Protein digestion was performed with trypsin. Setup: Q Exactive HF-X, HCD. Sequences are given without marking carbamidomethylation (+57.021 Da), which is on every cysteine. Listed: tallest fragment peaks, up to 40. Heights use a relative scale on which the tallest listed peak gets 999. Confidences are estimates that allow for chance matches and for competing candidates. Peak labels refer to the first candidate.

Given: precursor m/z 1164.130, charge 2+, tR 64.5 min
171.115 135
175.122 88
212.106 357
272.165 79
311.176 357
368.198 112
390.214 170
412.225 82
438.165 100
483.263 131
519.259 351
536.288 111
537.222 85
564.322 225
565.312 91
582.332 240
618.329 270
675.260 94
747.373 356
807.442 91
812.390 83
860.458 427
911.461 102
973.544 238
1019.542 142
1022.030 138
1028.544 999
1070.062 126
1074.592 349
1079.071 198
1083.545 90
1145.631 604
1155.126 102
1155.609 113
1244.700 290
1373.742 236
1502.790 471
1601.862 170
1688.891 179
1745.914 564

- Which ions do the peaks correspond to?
  171.115 (b2), 175.122 (y1), 212.106 (internal-PN), 272.165 (b3), 311.176 (internal-PNV), 368.198 (internal-PNVG), 390.214 (y3), 412.225 (internal-TPNV), 483.263 (b5), 519.259 (y4), 564.322 (b6-H2O), 582.332 (b6), 618.329 (y5), 747.373 (y6), 807.442 (b9-H2O), 860.458 (y7), 973.544 (y8), 1019.542 (y19-H2O(2+)), 1028.544 (y19(2+)), 1070.062 (y20-H2O(2+)), 1074.592 (y9), 1079.071 (y20(2+)), 1083.545 (b11), 1145.631 (y10), 1155.126 (p-H2O(2+)), 1155.609 (p-NH3(2+)), 1244.700 (y11), 1373.742 (y12), 1502.790 (y13), 1601.862 (y14), 1688.891 (y15), 1745.914 (y16)

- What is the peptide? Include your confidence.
  VATPNVGSVEEVATLLEVETNR (confidence 99%)

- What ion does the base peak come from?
  The peak at m/z 1028.544 belongs to y19(2+), i.e. the last 19 residues (PNVGSVEEVATLLEVETNR), charge 2+.

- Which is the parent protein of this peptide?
  Proline--tRNA ligase (proS, A0A7Z8G4K5, Carnobacterium divergens), residues 255 to 276.

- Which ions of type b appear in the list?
  b2, b3, b5, b6 and b11.

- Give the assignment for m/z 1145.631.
  m/z 1145.631, ion y10, the last 10 residues (ATLLEVETNR), charge 1+.